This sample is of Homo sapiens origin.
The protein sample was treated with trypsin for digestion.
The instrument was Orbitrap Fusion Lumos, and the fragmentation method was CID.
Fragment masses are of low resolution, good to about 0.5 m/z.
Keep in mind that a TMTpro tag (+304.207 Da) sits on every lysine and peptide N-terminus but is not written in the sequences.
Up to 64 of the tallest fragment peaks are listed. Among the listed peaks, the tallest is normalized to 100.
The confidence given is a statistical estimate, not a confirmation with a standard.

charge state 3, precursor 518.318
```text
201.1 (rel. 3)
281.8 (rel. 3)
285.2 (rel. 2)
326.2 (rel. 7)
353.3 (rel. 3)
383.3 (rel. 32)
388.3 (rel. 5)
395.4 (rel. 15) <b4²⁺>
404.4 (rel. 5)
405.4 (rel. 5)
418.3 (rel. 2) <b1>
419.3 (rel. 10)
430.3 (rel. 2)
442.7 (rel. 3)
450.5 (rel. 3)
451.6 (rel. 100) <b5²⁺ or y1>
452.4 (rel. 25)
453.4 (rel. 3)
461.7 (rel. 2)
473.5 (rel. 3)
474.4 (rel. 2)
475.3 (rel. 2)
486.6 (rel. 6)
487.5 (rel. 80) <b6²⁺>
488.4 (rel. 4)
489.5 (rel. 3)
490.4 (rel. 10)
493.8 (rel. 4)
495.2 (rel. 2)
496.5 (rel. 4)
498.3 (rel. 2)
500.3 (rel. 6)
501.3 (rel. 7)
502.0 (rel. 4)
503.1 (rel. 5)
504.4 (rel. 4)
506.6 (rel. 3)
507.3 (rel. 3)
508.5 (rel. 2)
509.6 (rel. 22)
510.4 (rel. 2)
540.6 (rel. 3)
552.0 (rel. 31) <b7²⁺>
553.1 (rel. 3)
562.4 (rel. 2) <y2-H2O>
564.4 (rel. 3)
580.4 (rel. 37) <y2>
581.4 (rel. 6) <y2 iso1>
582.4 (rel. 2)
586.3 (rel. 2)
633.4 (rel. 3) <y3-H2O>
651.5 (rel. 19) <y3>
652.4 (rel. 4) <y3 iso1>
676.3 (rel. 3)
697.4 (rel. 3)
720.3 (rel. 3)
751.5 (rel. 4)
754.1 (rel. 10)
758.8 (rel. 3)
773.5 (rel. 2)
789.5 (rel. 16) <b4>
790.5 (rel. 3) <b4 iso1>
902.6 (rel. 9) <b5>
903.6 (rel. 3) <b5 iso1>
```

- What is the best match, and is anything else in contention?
  1. IEELLAEK, 0.90

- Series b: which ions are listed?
  b1, b4, b5, b6 and b7.

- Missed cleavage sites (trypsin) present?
  Count: 0.

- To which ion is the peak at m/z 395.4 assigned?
  mz=395.4; ion=b4²⁺; description=the first 4 residues (IEEL), charge 2+